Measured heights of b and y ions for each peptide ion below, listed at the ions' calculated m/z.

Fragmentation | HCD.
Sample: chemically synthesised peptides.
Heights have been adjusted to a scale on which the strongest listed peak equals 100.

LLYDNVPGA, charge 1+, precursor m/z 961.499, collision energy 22
244.129   6 (y3) / 343.198   2 (y4) /
505.266   2 (b4) / 619.309   6 (b5) /
718.377   100 (b6) / 735.331   2 (y7) /
815.430   2 (b7) / 872.451   1 (b8)

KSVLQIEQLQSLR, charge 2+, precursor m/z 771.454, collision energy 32
175.119   18 (y1) / 216.134   13 (b2) /
288.203   6 (y2) / 315.203   19 (b3) /
375.235   16 (y3) / 428.287   21 (b4) /
503.294   22 (y4) / 556.345   15 (b5) /
616.378   20 (y5) / 669.429   17 (b6) /
744.436   40 (y6) / 798.472   8 (b7) /
873.479   98 (y7) / 926.531   5 (b8) /
986.563   100 (y8) / 1039.615   6 (b9) /
1114.621   94 (y9) / 1167.673   4 (b10) /
1227.706   74 (y10) / 1254.705   2 (b11) /
1326.774   21 (y11) / 1367.789   2 (b12) /
1413.806   33 (y12)

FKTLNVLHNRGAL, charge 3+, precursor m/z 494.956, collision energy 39
132.102   8 (y1) / 276.171   15 (b2) /
334.185   25 (y6^2+) / 377.218   3 (b3) /
390.727   10 (y7^2+) / 416.262   9 (y4) /
440.262   11 (y8^2+) / 497.283   10 (y9^2+) /
530.305   47 (y5) / 553.825   8 (y10^2+) /
604.345   13 (b5) / 667.363   100 (y6) /
703.414   3 (b6) / 780.448   60 (y7) /
879.516   17 (y8) / 993.559   28 (y9) /
1106.643   4 (y10) / 1207.691   3 (y11)

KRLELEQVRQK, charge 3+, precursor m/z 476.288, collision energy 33
147.113   30 (y1) / 264.169   13 (b4^2+) /
265.674   7 (y4^2+) / 275.171   3 (y2) /
285.203   10 (b2) / 320.711   23 (b5^2+) /
329.703   10 (y5^2+) / 385.232   27 (b6^2+) /
398.287   7 (b3) / 431.272   50 (y3) /
449.261   13 (b7^2+) / 450.767   7 (y7^2+) /
527.330   90 (b4) / 530.341   87 (y4) /
576.846   33 (b9^2+) / 640.414   40 (b5) /
640.875   23 (b10^2+) / 649.881   67 (y10^2+) /
658.399   100 (y5) / 769.457   57 (b6) /
787.442   40 (y6) / 897.515   10 (b7) /
900.526   7 (y7)

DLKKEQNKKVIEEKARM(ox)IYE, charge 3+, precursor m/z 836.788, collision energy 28
148.060   14 (y1) / 229.118   5 (b2) /
311.124   24 (y2) / 357.213   10 (b3) /
485.308   14 (b4) / 492.777   14 (b8^2+) /
556.825   43 (b9^2+) / 606.359   52 (b10^2+) /
614.351   19 (b5) / 649.326   24 (y10^2+) /
662.901   52 (b11^2+) / 698.861   14 (y11^2+) /
727.422   57 (b12^2+) / 762.908   48 (y12^2+) /
791.944   33 (b13^2+) / 855.991   38 (b14^2+) /
891.510   19 (b15^2+) / 926.476   24 (y7) /
948.006   29 (y15^2+) / 969.560   19 (b16^2+) /
984.547   14 (b8) / 1012.528   62 (y16^2+) /
1055.519   19 (y8) / 1076.575   100 (y17^2+) /
1099.620   19 (b18^2+) / 1140.623   19 (y18^2+) /
1184.562   33 (y9) / 1297.646   29 (y10)

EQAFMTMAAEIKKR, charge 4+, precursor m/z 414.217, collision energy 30
175.119   33 (y1) / 216.158   2 (y3^2+) /
258.108   13 (b2) / 272.700   16 (y4^2+) /
303.214   15 (y2) / 329.146   29 (b3) /
337.221   9 (y5^2+) / 372.740   42 (y6^2+) /
408.259   100 (y7^2+) / 431.309   22 (y3) /
473.779   60 (y8^2+) / 476.214   16 (b4) /
524.303   27 (y9^2+) / 544.393   13 (y4) /
589.823   4 (y10^2+) / 607.254   3 (b5) /
673.436   24 (y5) / 744.473   29 (y6) /
815.510   30 (y7) / 946.550   2 (y8)

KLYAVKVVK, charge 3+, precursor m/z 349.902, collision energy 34
147.113   100 (y1) / 237.176   6 (y4^2+) /
242.186   6 (b2) / 246.181   84 (y2) /
322.229   6 (y6^2+) / 345.250   56 (y3) /
403.760   12 (y7^2+) / 405.250   12 (b3) /
473.345   44 (y4) / 476.287   28 (b4) /
572.413   28 (y5) / 575.355   16 (b5) /
643.450   59 (y6) / 703.450   6 (b6) /
806.513   22 (y7)

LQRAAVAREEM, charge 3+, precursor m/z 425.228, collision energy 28
150.058   15 (y1) / 199.629   3 (b3^2+) /
235.148   6 (b4^2+) / 242.150   2 (b2) /
270.666   9 (b5^2+) / 320.200   1 (b6^2+) /
367.679   2 (y6^2+) / 398.251   4 (b3) /
433.770   4 (b8^2+) / 469.288   5 (b4) /
498.291   6 (b9^2+) / 516.766   23 (y9^2+) /
540.325   34 (b5) / 562.812   44 (b10^2+) /
564.245   8 (y4) / 580.796   100 (y10^2+) /
635.282   52 (y5) / 639.394   4 (b6) /
734.350   12 (y6) / 805.387   2 (y7) /
876.424   1 (y8)

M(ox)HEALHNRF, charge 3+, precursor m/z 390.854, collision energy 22
285.102   21 (b2) / 287.148   50 (y4^2+) /
368.166   21 (b6^2+) / 379.209   14 (y6^2+) /
414.144   7 (b3) / 436.230   71 (y3) /
443.730   71 (y7^2+) / 485.181   36 (b4) /
512.260   100 (y8^2+) / 573.289   43 (y4) /
598.265   21 (b5)

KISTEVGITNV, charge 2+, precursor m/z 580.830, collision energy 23
118.086   10 (y1) / 232.129   51 (y2) /
242.186   5 (b2) / 333.177   47 (y3) /
414.745   14 (b8^2+) / 430.266   5 (b4) /
503.282   16 (y5) / 522.290   6 (b10^2+) /
559.309   7 (b5) / 602.351   10 (y6) /
658.377   39 (b6) / 715.398   32 (b7) /
828.483   100 (b8) / 929.530   63 (b9) /
1043.573   19 (b10)

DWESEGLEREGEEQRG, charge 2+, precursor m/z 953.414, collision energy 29
302.114   7 (b2) / 360.199   20 (y3) /
480.728   7 (y8^2+) / 630.302   20 (y11^2+) /
675.306   7 (y6) / 738.340   20 (y13^2+) /
895.901   100 (y15^2+)